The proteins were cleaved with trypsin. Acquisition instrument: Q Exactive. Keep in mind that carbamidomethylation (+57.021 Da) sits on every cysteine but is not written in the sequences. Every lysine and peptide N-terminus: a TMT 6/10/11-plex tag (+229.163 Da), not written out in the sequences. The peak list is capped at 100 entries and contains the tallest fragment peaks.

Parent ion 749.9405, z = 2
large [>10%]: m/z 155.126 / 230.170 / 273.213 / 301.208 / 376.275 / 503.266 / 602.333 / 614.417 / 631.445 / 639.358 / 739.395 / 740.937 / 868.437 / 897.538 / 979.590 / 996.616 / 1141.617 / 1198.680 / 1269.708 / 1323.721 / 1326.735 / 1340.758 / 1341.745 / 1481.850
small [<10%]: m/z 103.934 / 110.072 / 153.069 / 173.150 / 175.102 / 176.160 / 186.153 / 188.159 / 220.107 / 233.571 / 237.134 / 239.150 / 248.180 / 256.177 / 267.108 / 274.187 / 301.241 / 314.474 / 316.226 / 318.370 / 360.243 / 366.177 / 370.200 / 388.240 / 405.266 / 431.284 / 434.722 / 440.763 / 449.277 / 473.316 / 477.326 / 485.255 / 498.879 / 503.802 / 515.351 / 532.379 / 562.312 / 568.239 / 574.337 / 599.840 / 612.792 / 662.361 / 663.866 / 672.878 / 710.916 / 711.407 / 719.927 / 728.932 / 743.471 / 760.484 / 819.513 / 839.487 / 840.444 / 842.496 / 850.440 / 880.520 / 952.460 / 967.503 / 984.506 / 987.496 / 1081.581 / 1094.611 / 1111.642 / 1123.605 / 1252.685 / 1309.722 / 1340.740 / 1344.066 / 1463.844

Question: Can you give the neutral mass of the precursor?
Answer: 1497.866 Da, the result of (m/z minus 1.00728) times 2.

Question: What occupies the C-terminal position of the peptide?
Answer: Lysine [K].

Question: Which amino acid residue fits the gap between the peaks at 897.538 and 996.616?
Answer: The two peaks differ by 99.078; this matches valine (V), residue mass 99.068.

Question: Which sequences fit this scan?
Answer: {"ASDVHEVRK": "99%"}

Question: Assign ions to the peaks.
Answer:
whole tag: 230.17
b(3): 503.27
y(6): 996.62
y(3): 631.45
y(1): 376.28
b(6): 868.44
b(4): 602.33
b(1): 301.21
b(5): 739.40
a(1): 273.21
y(8): 1198.68
y(5): 897.54
y(3)-NH3: 614.42
parent-H2O²⁺: 740.94
y(6)-NH3: 979.59
b(8)²⁺: 562.31
b(7): 967.50
imm. H: 110.07
b(6)²⁺: 434.72
y(2)-NH3: 515.35
a(6): 840.44
b(2): 388.24
y(4): 760.48
y(5)-NH3: 880.52
b(8): 1123.61
y(2): 532.38
y(7): 1111.64
a(2): 360.24
y(5)-NH3²⁺: 440.76
y(5)²⁺: 449.28
y(7)-NH3: 1094.61
a(4): 574.34
internal-VHE: 366.18
b(3)-H2O: 485.26
internal-VH: 237.13
y(8)²⁺: 599.84
internal-HE: 267.11
b(5)²⁺: 370.20
internal-VR: 256.18

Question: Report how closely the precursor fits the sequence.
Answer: Error -0.3 ppm vs. calculated m/z 749.9407.